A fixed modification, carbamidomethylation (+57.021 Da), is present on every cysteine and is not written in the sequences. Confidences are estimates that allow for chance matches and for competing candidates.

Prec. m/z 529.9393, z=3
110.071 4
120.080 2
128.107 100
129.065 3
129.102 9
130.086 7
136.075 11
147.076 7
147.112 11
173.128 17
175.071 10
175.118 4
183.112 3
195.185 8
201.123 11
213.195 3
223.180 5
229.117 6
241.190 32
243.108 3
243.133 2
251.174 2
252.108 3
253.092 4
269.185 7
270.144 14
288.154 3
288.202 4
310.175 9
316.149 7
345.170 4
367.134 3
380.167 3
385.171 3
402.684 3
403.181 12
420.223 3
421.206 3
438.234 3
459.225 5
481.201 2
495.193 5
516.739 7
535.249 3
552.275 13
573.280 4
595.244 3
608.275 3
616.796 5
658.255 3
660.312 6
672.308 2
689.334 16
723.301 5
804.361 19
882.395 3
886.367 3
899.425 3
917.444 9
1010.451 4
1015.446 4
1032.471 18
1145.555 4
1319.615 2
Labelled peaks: {"y1": 147.112, "y2": 310.175, "y3": 438.234, "y4": 552.275, "y5": 689.334, "y5++": 345.170, "y6": 804.361, "y6++": 402.684, "y7": 917.444, "y7++": 459.225, "y8": 1032.471, "y8++": 516.739, "y9": 1145.555, "y9++": 573.280, "y10++": 616.796, "y11": 1319.615, "y11++": 660.312, "b2": 269.185, "y1-H2O": 129.102, "y1-NH3": 130.086, "y2-NH3++": 147.076, "y3-H2O": 420.223, "y3-NH3": 421.206, "y4-NH3": 535.249, "y5-NH3": 672.308, "y7-H2O": 899.425, "y8-NH3": 1015.446, "b2-H2O": 251.174, "a1": 128.107, "a2": 241.190, "internal-LS-CO": 173.128, "internal-SS": 175.071, "internal-LS-H2O": 183.112, "internal-LS": 201.123, "internal-LD": 229.117, "internal-NQ": 243.108, "internal-HN": 252.108, "internal-DH": 253.092, "internal-LSS-H2O": 270.144, "internal-LSS": 288.154, "internal-SLD": 316.149, "internal-DHN": 367.134, "internal-HNQ": 380.167, "internal-SSLD": 403.181, "internal-DIDH": 481.201, "internal-DHNQ": 495.193, "imm(H)": 110.071, "imm(Y)": 136.075}
Suggested sequence: [+42.0106]-LLSSLDIDHNQYK
Confidence: 99%
Monoisotopic mass: 1586.7940 Da
Error: +1.3 ppm
Explained intensity: 89%

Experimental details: Origin (species): Homo sapiens. Recorded for this sample: clinical group: histologically normal; time: adult; material: heart; extract: SDS-PAGE gel protein fractionation; method: gel fractionation, LTQ Orbitrap Elite; fraction: 06. Proteins were subjected to digestion with trypsin. Fragmentation method: HCD.